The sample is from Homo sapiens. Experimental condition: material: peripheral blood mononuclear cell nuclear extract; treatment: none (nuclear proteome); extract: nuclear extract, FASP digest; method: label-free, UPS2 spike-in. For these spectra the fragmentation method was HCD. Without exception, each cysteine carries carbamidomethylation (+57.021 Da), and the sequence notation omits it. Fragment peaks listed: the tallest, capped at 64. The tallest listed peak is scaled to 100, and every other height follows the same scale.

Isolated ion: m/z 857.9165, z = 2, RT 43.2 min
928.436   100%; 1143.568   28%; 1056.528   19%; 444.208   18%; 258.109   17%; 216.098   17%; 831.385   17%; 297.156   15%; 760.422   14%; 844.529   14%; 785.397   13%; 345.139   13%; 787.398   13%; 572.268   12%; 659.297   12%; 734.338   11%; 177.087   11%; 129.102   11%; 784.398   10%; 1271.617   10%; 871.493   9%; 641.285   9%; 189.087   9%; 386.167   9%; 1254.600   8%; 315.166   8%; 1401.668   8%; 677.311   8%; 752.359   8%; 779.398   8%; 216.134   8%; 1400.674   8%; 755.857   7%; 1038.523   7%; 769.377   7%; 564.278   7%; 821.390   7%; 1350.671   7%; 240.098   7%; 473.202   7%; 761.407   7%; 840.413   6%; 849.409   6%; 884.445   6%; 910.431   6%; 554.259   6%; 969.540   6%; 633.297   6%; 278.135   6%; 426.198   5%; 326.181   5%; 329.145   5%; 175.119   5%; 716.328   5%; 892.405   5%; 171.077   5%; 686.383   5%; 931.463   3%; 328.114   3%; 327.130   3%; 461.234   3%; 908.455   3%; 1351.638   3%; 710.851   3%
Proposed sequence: VSQEQSKPPGPSGASTSA
How sure: near certain
Other possibilities: -
PTMs: none
Chemical formula: C70H115N21O29
Theoretical neutral mass: 1713.8170 Da
Backbone bonds with an ion: 11 of 17
Protein match: Myeloid cell nuclear differentiation antigen (MNDA, P41218)
Species: Homo sapiens
Measured neutral mass: 1713.818 Da
Peak annotations: 177.09 [y2]; 278.14 [y3]; 677.31 [y8]; 734.34 [y9]; 831.39 [y10]; 928.44 [y11]; 1056.53 [y12]; 1143.57 [y13]; 1271.62 [y14]; 1400.67 [y15]; 315.17 [b3]; 444.21 [b4]; 572.27 [b5]; 659.30 [b6]; 787.40 [b7]; 884.45 [b8]; 1038.52 [b10]; 1350.67 [b14]; 716.33 [y9-H2O]; 910.43 [y11-H2O]; 1254.60 [y14-NH3]; 755.86 [y16-H2O(2+)]; 297.16 [b3-H2O]; 426.20 [b4-H2O]; 554.26 [b5-H2O]; 641.29 [b6-H2O]; 769.38 [b7-H2O]; 710.85 [b15-NH3(2+)]; 849.41 [p-NH3(2+)]; 171.08 [ST-H2O internal]; 189.09 [ST internal]; 216.10 [SQ internal]; 216.13 [SK internal]; 240.10 [QE-H2O internal]; 258.11 [QE internal]; 327.13 [SQE-H2O internal]; 345.14 [SQE internal]; 386.17 [QEQ internal]; 473.20 [SQEQ internal]; 1401.67 [y15 13C]